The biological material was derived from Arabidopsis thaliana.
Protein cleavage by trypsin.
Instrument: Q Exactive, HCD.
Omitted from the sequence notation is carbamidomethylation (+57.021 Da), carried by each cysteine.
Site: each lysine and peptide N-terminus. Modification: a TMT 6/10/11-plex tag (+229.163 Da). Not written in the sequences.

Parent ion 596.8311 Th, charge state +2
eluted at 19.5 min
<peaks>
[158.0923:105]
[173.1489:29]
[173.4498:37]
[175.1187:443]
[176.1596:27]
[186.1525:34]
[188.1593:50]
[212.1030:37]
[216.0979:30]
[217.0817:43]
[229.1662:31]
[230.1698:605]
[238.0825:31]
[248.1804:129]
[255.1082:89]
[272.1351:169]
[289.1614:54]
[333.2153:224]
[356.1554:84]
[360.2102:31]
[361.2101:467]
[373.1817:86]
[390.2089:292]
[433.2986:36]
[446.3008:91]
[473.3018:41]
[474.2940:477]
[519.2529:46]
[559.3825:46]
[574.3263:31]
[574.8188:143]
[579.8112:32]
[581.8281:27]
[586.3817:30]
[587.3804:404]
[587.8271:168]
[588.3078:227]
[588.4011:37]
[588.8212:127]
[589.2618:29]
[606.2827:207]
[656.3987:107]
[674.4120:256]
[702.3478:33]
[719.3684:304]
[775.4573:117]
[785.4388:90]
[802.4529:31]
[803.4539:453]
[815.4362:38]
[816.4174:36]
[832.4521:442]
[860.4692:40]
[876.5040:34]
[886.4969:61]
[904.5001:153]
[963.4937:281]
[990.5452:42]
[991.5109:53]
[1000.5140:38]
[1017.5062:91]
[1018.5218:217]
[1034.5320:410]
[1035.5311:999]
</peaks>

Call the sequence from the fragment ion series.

From precursor m/z 596.8311 and charge 2+, the neutral mass comes to 1191.648 Da.

From the C-terminus, the y series, with water plus one proton (19.018) as its origin:
y1 175.1187: +156.1009 = R
y2 289.1614: +114.0427 = N
y3 390.2089: +101.0475 = T
y4 519.2529: +129.0440 = E
y5 606.2827: +87.0298 = S
y6 719.3684: +113.0857 = L/I
y7 832.4521: +113.0837 = L/I
What is left from the last y ion to MH+: 360.20 = M with the terminal +229.16

b series read N-terminus first; origin at a proton (1.007):
b1 361.2101: +360.2028 = M with the terminal +229.16
b2 474.2940: +113.0839 = L/I
b3 587.3804: +113.0864 = L/I
b4 674.4120: +87.0316 = S
b5 803.4539: +129.0419 = E
b6 904.5001: +101.0462 = T
Between the last b ion and the whole peptide (MH+ - H2O): 270.14 = tentatively N + R, order unknown

Peptide match MIISETNR; calc. mass 1191.648 Da. The ladders do not distinguish L from I.

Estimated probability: 99%
Explained peaks: 158.0923 (y1-NH3), 175.1187 (y1), 216.0979 (int TN), 217.0817 (int SE), 230.1698 (intact tag), 272.1351 (y2-NH3), 289.1614 (y2), 333.2153 (a1), 361.2101 (b1), 373.1817 (y3-NH3), 390.2089 (y3), 446.3008 (a2), 474.2940 (b2), 519.2529 (y4), 559.3825 (a3), 587.3804 (b3), 587.8271 (precursor-H2O++), 589.2618 (y5-NH3), 606.2827 (y5), 656.3987 (b4-H2O), 674.4120 (b4), 702.3478 (y6-NH3), 719.3684 (y6), 775.4573 (a5), 785.4388 (b5-H2O), 803.4539 (b5), 832.4521 (y7), 876.5040 (a6), 886.4969 (b6-H2O), 904.5001 (b6)